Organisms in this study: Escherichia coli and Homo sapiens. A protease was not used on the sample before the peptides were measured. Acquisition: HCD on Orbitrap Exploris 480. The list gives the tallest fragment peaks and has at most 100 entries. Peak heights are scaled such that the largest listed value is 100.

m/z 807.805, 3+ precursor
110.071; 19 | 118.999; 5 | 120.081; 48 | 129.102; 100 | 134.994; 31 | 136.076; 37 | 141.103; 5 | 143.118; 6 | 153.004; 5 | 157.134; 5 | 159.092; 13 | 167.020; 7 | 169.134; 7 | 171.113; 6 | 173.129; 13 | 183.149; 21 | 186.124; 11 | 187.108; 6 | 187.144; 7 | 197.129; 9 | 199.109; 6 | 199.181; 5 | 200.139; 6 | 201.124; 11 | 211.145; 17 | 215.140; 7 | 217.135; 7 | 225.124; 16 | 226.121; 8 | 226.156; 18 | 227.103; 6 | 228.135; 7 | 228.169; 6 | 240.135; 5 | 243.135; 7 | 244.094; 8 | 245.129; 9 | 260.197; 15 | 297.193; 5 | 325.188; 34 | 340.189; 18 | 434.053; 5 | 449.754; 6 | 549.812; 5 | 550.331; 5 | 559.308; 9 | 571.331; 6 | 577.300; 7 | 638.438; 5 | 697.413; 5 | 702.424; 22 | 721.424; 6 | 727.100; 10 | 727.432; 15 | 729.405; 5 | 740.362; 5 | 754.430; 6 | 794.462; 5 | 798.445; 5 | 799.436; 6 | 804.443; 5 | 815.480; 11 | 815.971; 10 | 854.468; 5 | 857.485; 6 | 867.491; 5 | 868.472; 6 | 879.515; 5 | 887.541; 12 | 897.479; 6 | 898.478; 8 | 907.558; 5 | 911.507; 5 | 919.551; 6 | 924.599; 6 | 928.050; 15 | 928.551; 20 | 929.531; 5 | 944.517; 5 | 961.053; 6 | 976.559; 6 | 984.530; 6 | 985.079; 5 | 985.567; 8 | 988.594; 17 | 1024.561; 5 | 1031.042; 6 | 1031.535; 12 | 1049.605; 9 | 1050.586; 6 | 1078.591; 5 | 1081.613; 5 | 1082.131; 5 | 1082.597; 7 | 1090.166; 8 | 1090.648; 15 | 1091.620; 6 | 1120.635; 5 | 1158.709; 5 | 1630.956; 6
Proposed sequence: (ac)-SLPLNPKPFLNGLTGKPVM(ox)VKL
Assignment confidence: 99%
Modified residues: acetylation on the N-terminus and oxidation on M19; Monoisotopic mass: 2420.3865 Da; Share of listed intensity explained: 30%; Backbone bonds with an ion: 11 of 21; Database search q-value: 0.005; Organism: Homo sapiens; Observed mass: 2420.393 Da
Fragment ions: 120.081 (imm(F)) | 215.140 (a2) | 225.124 (b2-H2O) | 243.135 (b2) | 260.197 (y2) | 325.188 (internal PLN) | 340.189 (b3) | 571.331 (y11-NH3²⁺) | 702.424 (y6) | 727.100 (y20³⁺) | 727.432 (y20³⁺ iso1) | 815.480 (y15²⁺) | 879.515 (y16²⁺) | 887.541 (y8) | 919.551 (y17-NH3²⁺) | 924.599 (y9-CH4SO) | 928.050 (y17²⁺) | 928.551 (y17²⁺ iso1) | 976.559 (y18-NH3²⁺) | 985.079 (y18²⁺) | 988.594 (y9) | 1081.613 (b20²⁺) | 1158.709 (y11)